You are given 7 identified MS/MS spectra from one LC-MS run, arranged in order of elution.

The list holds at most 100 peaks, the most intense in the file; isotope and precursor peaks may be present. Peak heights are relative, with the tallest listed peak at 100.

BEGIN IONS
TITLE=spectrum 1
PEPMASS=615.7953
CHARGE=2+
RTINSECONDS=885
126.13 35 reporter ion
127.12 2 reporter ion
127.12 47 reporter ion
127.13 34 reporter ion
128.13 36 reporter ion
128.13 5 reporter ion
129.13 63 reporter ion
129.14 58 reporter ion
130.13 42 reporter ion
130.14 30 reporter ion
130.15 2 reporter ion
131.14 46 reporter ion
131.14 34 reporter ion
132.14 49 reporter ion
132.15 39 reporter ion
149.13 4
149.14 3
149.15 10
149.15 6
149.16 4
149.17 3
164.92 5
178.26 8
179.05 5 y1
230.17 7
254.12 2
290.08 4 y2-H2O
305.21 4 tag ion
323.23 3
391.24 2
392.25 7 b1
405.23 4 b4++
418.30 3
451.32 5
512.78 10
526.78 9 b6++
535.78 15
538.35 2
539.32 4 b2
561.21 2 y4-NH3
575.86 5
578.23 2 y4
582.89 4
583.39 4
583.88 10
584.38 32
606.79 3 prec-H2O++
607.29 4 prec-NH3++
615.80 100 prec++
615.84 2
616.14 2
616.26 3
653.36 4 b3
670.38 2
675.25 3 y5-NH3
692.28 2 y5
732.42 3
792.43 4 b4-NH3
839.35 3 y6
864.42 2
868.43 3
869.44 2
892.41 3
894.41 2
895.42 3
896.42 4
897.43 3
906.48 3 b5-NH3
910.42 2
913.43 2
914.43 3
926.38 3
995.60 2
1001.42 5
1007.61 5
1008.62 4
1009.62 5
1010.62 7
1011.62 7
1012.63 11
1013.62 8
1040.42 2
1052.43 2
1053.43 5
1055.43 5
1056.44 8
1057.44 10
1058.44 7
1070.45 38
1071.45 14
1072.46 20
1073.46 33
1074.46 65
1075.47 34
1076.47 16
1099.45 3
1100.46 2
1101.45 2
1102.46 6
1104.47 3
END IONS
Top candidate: [+304.2071]-SFNRNEC[+57.0215] (probable)
Formula: C44[13C]7H80N14[15N]2O17S | Precursor mass error: -1.9 ppm | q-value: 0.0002 | Order taken from the database: N5-E6

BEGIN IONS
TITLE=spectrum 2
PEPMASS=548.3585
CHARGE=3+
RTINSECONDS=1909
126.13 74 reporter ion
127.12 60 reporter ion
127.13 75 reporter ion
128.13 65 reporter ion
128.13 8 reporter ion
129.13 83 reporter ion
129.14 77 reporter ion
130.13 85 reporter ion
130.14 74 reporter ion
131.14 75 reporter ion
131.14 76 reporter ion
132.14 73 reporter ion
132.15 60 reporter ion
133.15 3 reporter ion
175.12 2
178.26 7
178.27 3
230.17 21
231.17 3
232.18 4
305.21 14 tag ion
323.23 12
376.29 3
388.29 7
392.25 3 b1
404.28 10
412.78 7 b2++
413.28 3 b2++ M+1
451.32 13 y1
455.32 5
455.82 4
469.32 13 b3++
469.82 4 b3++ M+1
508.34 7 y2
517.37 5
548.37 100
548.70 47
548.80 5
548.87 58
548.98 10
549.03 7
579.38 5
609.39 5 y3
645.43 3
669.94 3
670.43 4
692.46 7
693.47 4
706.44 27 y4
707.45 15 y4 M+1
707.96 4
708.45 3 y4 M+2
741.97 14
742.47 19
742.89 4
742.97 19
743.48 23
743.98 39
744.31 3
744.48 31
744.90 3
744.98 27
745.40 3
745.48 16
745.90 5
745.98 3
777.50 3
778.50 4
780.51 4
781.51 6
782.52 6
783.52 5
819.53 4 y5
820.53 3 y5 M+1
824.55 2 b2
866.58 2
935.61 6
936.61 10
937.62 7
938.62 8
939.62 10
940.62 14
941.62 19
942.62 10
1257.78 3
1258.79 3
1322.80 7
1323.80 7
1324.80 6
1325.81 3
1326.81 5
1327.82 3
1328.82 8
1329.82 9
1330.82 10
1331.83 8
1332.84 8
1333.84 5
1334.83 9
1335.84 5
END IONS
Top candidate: [+304.2071]-SK[+304.2071]LPTGK[+304.2071] (probable)
Formula: C56[13C]21H134N12[15N]6O19 | Precursor mass error: -3.8 ppm | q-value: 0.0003 | Protein: Cytoplasmic dynein 1 light intermediate chain 1 (Dync1li1, Q8R1Q8) | Order taken from the database: none

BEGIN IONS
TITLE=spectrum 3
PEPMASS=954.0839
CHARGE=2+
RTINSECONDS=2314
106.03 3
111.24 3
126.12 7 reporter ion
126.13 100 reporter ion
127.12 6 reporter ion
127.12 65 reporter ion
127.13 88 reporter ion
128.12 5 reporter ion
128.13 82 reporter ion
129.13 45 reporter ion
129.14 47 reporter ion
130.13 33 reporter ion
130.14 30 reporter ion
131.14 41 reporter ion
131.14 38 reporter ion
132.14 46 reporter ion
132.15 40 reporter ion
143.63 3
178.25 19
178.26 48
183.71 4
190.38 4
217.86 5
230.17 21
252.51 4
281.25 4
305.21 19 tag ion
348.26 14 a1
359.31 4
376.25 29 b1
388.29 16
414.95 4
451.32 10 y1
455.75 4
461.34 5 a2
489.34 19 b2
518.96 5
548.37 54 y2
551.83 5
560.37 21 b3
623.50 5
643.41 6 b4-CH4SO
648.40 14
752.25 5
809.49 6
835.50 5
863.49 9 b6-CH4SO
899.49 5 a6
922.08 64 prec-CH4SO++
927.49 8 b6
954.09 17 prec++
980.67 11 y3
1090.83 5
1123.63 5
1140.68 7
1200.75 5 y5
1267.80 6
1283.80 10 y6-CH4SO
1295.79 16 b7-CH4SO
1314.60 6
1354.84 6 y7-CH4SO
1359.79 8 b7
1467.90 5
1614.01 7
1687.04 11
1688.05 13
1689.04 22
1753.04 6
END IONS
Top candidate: [+304.2071]-ALAM[+15.9949]GYK[+304.2071]PK[+304.2071] (confident)
Formula: C69[13C]21H150N14[15N]6O21S | Precursor mass error: +0.0 ppm | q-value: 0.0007 | Protein: Trifunctional enzyme subunit beta, mitochondrial (Hadhb, Q99JY0) | Order taken from the database: G5-Y6

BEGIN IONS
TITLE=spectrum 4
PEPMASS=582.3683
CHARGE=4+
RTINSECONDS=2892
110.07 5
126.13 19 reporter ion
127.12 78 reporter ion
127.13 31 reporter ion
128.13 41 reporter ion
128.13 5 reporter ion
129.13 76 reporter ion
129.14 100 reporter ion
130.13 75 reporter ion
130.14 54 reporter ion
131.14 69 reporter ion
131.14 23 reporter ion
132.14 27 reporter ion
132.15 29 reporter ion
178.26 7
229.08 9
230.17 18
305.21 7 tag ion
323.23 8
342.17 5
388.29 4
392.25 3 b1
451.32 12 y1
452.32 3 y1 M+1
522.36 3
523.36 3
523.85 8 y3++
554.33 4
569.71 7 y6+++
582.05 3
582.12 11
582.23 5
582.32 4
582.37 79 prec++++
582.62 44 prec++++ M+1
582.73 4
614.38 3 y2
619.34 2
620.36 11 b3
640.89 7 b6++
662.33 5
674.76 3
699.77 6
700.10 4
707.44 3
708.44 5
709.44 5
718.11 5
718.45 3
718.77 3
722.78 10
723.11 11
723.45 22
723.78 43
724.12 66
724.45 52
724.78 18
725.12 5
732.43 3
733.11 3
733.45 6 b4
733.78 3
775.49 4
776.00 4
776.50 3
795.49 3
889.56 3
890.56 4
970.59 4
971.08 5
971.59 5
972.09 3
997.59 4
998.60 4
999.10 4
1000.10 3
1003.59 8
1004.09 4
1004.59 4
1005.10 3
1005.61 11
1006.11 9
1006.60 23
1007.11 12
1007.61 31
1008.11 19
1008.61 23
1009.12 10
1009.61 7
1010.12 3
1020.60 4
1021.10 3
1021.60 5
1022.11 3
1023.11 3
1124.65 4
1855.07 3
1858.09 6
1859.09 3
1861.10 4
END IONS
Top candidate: [+304.2071]-SIDLK[+304.2071]DK[+304.2071]YK[+304.2071] (probable)
Formula: C82[13C]28H184N16[15N]8O28 | Precursor mass error: +1.2 ppm | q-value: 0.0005 | Protein: 60 kDa heat shock protein, mitochondrial (Hspd1, P63038) | Order taken from the database: I2-D3, K5-D6

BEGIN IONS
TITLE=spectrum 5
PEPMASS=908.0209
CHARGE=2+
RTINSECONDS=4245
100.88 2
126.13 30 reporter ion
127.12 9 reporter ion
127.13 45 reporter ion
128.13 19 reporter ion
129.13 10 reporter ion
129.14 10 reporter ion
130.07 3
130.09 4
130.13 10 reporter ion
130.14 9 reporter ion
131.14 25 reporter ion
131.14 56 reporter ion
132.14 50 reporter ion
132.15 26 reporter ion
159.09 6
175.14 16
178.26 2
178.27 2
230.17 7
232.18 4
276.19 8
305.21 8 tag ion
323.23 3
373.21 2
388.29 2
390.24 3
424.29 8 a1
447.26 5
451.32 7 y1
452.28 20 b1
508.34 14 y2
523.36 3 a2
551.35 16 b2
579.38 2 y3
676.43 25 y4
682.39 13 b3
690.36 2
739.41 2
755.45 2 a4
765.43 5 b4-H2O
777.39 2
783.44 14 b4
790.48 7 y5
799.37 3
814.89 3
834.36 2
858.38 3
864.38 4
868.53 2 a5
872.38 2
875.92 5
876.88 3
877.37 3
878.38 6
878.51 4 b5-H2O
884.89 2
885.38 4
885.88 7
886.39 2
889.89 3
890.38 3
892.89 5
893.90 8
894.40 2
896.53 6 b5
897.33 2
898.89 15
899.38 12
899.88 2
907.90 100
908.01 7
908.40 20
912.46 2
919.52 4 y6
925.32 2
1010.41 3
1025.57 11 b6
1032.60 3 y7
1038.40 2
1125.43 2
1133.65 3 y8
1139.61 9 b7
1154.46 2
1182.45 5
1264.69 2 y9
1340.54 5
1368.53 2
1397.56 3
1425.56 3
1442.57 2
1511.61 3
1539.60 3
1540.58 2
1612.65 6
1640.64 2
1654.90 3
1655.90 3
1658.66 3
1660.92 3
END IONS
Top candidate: [+304.2071]-FVMTIENPAGK[+304.2071] (confident)
Formula: C70[13C]14H137N15[15N]4O22S | Precursor mass error: +0.8 ppm | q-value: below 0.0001 | Protein: Titin (Ttn, A2ASS6) | Order taken from the database: none

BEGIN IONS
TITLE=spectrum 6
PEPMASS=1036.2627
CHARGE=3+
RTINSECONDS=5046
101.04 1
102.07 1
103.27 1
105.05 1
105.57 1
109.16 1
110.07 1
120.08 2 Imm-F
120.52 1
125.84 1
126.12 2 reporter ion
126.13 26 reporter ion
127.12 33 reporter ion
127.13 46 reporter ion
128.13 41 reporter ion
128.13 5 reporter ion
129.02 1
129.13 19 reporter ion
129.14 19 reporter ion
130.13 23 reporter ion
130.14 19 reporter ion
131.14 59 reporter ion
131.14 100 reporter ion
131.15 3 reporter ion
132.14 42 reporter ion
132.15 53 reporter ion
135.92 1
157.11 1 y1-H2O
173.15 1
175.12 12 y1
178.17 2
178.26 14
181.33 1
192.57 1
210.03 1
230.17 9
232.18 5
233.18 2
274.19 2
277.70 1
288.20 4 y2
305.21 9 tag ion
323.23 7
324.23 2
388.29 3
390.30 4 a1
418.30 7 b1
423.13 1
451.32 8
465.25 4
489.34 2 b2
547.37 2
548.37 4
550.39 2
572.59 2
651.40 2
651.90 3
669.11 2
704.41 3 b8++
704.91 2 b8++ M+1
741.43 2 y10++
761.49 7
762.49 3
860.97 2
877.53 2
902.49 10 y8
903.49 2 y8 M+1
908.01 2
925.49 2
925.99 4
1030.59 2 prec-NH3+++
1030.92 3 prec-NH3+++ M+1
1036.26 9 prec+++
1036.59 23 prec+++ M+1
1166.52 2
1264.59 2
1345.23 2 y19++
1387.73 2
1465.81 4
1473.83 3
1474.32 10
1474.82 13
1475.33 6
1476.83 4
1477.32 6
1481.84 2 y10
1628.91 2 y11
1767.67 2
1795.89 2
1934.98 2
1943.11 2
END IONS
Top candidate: [+304.2071]-IAK[+304.2071]DEGANAFFK[+304.2071]GAWSNVLR (probable)
Formula: C124[13C]21H227N31[15N]6O37 | Precursor mass error: +3.8 ppm | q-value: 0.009 | Protein: ADP/ATP translocase 1 (Slc25a4, P48962) | Order taken from the database: K3-N8, F11-K12, G13-V18

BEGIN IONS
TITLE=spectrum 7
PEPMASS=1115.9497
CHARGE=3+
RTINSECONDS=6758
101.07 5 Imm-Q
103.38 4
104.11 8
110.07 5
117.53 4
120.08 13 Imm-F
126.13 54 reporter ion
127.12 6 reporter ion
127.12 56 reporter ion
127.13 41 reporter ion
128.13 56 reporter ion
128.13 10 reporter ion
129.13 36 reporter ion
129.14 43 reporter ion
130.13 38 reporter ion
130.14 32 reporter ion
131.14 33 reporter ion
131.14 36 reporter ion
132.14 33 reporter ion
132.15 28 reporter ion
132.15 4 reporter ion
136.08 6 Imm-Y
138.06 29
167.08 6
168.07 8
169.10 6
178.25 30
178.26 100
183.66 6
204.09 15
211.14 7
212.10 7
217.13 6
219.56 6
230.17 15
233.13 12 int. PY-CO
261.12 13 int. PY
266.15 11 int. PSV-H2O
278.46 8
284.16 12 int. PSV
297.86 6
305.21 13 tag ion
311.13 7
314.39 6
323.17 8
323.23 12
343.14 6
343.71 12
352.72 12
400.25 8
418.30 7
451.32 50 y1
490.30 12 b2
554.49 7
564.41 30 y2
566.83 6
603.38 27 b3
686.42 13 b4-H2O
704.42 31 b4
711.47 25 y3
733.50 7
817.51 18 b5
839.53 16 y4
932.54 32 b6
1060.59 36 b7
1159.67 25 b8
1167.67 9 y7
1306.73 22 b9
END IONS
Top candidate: [+304.2071]-GQLTIDQVFPYPSVLSEEQAQFLK[+304.2071] (confident)
Formula: C142[13C]14H243N31[15N]4O45 | Precursor mass error: +3.6 ppm | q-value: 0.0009 | Protein: Very long-chain specific acyl-CoA dehydrogenase, mitochondrial (Acadvl, P50544) | Order taken from the database: G1-Q2, P10-E17, E18-A20

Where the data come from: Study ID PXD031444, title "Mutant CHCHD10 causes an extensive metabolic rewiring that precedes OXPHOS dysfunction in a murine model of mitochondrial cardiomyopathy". Sampled organism(s): Mus musculus. Recorded for this sample: material: heart. The enzyme used for digestion was trypsin. Which instrument and fragmentation? Orbitrap Fusion Lumos and HCD.